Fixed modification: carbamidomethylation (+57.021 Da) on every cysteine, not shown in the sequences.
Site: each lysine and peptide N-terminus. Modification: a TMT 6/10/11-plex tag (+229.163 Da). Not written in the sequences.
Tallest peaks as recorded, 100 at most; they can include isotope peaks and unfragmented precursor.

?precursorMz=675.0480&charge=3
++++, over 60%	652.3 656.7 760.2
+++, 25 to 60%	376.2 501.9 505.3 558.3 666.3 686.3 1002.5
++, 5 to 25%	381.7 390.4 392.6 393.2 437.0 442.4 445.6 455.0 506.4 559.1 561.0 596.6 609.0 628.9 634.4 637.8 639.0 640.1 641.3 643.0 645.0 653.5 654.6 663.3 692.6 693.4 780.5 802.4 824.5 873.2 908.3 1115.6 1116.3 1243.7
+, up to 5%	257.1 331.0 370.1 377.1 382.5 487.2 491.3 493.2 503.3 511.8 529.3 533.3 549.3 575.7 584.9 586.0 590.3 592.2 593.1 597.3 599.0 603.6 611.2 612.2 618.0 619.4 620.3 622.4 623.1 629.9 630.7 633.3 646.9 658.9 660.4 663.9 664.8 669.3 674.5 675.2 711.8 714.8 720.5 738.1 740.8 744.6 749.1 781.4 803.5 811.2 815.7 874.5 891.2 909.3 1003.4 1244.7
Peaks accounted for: y1 376.2, y1 iso1 377.1, b6^2+ 437.0, b2 442.4, y5^2+ 455.0, y2-H2O 487.2, b7^2+ 501.9, y2 505.3, y2 iso1 506.4, b3 529.3, b8^2+ 558.3, y3-H2O 634.4, y3 652.3, b10^2+ 686.3, b11^2+ 760.2, y4 780.5, y4 iso1 781.4, b5 802.4, b12^2+ 824.5, b6 873.2, y5 908.3, y5 iso1 909.3, b7 1002.5, b7 iso1 1003.4, b8 1115.6, b9 1243.7, b9 iso1 1244.7
Rank 1: VISCLAELQQFEK, 0.99
Modifications: only the fixed ones
Elemental formula: C85[13C]8H153N19[15N]2O26S
Precursor error: -0.2 ppm
Matched intensity: 54%
Bonds covered: 10 of 12
From protein: Clathrin heavy chain (CHC1, P22137)
Species: Saccharomyces cerevisiae
Precursor neutral mass: 2022.122 Da

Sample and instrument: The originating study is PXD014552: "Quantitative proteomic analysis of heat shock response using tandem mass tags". The analysed material came from Saccharomyces cerevisiae. Conditions of this sample: run type: fraction series; method: TMT 2-plex, multinotch SPS-MS3, Orbitrap Fusion; fraction: super-fraction 12. Fragments were measured at unit resolution, so match them within 0.5 m/z.